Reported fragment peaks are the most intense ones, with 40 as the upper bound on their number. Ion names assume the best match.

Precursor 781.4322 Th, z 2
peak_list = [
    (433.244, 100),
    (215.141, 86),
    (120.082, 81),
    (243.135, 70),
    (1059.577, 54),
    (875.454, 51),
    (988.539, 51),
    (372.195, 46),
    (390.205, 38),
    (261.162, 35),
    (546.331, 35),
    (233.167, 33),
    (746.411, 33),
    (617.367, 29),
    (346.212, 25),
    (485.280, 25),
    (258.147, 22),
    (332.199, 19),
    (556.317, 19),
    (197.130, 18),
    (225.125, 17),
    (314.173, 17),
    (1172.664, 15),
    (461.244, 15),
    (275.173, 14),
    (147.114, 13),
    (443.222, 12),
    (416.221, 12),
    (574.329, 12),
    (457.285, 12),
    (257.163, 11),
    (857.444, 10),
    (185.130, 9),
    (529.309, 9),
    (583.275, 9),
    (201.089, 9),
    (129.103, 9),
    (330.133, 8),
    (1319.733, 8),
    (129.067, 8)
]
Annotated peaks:
| m/z | ion |
|---|---|
| 120.08 | Imm-F |
| 129.10 | y1-18 |
| 147.11 | y1 |
| 185.13 | int(LA) |
| 201.09 | int(EA) |
| 215.14 | a2 |
| 225.13 | b2-18 |
| 233.17 | int(IF-28) |
| 243.14 | b2 |
| 257.16 | y2-18 |
| 258.15 | y2-17 |
| 261.16 | int(IF) |
| 275.17 | y2 |
| 314.17 | int(ALE) |
| 330.13 | int(EEA) |
| 332.20 | int(FLA) |
| 346.21 | y3 |
| 372.20 | b3-18 |
| 390.21 | b3 |
| 416.22 | y4-17 |
| 433.24 | y4 |
| 485.28 | b4-18 |
| 546.33 | y5 |
| 556.32 | b5-18 |
| 574.33 | b5 |
| 617.37 | y6 |
| 746.41 | y7 |
| 857.44 | y8-18 |
| 875.45 | y8 |
| 988.54 | y9 |
| 1059.58 | y10 |
| 1172.66 | y11 |
| 1319.73 | y12 |
Peptide: EIFLALEEAISAQK
ID confidence: near certain
Other possibilities: n/a
Modifications: none | Monoisotopic mass: 1560.8399 Da | Precursor error: +6.3 ppm | Measured neutral mass: 1560.850 Da | Order taken from the database: E1-I2

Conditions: Sample source (organism): Homo sapiens. Frag. method: HCD.